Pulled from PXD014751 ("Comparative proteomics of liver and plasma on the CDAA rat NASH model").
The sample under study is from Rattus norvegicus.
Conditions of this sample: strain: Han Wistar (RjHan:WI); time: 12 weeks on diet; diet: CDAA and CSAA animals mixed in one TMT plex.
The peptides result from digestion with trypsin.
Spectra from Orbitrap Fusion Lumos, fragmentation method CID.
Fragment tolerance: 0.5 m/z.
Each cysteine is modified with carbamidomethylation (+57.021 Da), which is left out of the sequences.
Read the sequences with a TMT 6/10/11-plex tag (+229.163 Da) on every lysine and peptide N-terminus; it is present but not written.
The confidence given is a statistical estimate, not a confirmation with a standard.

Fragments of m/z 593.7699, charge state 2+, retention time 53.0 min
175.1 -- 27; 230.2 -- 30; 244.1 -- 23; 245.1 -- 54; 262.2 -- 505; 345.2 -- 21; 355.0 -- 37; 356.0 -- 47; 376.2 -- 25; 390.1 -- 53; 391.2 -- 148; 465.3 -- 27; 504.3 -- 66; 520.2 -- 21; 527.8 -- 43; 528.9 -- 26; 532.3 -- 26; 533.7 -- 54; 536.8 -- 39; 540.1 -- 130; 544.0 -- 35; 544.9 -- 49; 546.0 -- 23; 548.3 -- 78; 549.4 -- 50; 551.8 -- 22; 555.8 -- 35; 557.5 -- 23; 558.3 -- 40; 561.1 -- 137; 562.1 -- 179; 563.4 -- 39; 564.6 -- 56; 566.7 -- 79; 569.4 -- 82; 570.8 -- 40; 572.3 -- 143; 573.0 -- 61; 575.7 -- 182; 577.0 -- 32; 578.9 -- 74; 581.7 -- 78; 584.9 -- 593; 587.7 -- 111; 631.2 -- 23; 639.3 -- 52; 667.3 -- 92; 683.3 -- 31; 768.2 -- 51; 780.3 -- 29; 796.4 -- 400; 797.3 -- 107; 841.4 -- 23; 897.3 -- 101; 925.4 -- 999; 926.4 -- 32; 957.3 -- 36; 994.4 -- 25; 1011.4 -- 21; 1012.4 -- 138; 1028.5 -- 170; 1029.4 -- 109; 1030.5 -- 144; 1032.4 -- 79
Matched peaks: 175.1 = y1, 244.1 = y2-H2O, 245.1 = y2-NH3, 262.2 = y2, 390.1 = b1, 391.2 = y3, 504.3 = b2, 520.2 = y4, 584.9 = p-H2O²⁺, 639.3 = a3, 667.3 = b3, 683.3 = y5, 780.3 = y6-NH3, 796.4 = b4, 925.4 = b5, 926.4 = b5 iso1, 994.4 = b6-H2O, 1012.4 = b6
Ranked matches:
1) CNYEESR, 99%
Mods: only the fixed ones
Share of listed intensity explained: 52%
Bond coverage: 6 of 6
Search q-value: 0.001
Protein match: 4-aminobutyrate aminotransferase, mitochondrial (Abat, P50554)
Protein positions: 75-81
Measured neutral mass: 1185.525 Da
Termini: one end was not made by the enzyme